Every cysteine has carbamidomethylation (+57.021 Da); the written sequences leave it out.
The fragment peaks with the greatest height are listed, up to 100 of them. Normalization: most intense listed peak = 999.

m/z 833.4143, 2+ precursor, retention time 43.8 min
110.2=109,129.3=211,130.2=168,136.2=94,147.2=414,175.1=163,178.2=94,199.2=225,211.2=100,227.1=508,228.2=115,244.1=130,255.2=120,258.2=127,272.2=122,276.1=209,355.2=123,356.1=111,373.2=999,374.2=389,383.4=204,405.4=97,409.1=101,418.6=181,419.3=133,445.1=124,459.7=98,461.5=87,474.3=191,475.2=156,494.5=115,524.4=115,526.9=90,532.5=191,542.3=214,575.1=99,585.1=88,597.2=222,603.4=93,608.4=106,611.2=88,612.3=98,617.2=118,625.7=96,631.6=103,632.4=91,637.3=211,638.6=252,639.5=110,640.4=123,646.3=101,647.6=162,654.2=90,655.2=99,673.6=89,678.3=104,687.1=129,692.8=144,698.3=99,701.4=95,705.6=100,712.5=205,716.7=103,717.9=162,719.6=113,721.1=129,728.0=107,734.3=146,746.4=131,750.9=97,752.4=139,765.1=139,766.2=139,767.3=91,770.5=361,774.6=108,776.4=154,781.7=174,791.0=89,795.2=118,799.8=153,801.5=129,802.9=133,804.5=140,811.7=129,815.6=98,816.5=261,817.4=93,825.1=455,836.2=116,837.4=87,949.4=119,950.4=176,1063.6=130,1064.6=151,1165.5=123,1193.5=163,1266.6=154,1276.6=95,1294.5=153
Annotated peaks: 147.2: y1; 276.1: y2; 373.2: y3; 474.3: y4; 272.2: b2; 409.1: b3; 637.3: b5; 949.4: b8; 1063.6: b9; 355.2: y3-18; 255.2: b2-17; 244.1: a2; 110.2: imm. H
Possible peptides: {"DRHVEQALNETPEK": "99%"}
Mods: none; Molecular formula: C69H112N22O26; Order taken from the database: D1-R2, V4-E5, Q6-L8

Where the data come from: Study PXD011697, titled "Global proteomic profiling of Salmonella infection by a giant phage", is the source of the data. Derived from Salmonella phage SPN3US. Conditions of this sample: material: cells; medium: M9CA medium with glucose. Protease: trypsin. MS/MS acquired on Orbitrap Fusion Lumos. Fragment m/z values are accurate only to about 0.5.